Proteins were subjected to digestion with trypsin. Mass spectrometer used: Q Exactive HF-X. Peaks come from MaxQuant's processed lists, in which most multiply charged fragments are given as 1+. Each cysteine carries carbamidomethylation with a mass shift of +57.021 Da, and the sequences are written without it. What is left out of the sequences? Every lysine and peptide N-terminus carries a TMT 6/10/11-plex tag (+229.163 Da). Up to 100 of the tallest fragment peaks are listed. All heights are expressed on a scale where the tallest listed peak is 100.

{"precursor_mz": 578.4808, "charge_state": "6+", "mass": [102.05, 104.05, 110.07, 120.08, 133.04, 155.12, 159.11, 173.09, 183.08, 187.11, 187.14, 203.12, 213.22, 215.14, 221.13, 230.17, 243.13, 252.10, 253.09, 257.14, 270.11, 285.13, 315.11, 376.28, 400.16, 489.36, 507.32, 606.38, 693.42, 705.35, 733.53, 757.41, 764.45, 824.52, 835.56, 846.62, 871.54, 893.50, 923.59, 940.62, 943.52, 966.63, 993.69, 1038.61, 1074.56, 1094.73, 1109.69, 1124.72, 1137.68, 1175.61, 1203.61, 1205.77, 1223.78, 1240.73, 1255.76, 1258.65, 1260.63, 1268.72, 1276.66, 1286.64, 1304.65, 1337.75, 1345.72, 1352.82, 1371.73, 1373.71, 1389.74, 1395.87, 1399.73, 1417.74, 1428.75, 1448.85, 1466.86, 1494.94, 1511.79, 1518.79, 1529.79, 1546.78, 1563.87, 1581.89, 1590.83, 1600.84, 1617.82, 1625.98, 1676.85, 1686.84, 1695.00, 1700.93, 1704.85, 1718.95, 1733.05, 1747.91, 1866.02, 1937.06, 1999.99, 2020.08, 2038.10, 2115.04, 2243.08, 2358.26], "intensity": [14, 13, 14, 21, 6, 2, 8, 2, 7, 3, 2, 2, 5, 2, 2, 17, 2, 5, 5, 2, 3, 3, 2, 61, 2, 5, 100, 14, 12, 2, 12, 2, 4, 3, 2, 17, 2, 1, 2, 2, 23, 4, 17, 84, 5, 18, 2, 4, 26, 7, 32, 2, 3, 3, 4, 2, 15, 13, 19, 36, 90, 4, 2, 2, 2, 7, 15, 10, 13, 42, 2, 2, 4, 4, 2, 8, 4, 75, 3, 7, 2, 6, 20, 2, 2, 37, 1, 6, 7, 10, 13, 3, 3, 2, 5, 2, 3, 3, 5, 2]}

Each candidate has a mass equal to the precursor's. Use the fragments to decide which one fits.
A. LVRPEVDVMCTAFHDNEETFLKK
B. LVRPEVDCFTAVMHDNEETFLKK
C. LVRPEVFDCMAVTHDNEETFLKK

Choice A, LVRPEVDVMCTAFHDNEETFLKK.

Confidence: very strong
Peak identities:
- y1, 376.28
- y2, 733.53
- y3, 846.62
- y4, 993.69
- y5, 1094.73
- y6, 1223.78
- y7, 1352.82
- y8, 1466.86
- y9, 1581.89
- y10, 1718.95
- y11, 1866.02
- y12, 1937.06
- y13, 2038.10
- b5, 824.52
- b6, 923.59
- b7, 1038.61
- b8, 1137.68
- b9, 1268.72
- b10, 1428.75
- b11, 1529.79
- b12, 1600.84
- b13, 1747.91
- b15, 1999.99
- b16(3+), 705.35
- b17, 2243.08
- y6-H2O, 1205.77
- y8-H2O, 1448.85
- y9-H2O, 1563.87
- y10-H2O, 1700.93
- y13-H2O, 2020.08
- b11-H2O, 1511.79
- a8, 1109.69
- a9, 1240.73
- internal FHD, 400.16
- imm(E), 102.05
- imm(M), 104.05
- imm(H), 110.07
- imm(F), 120.08
- imm(C(cam)), 133.04
- whole tag, 230.17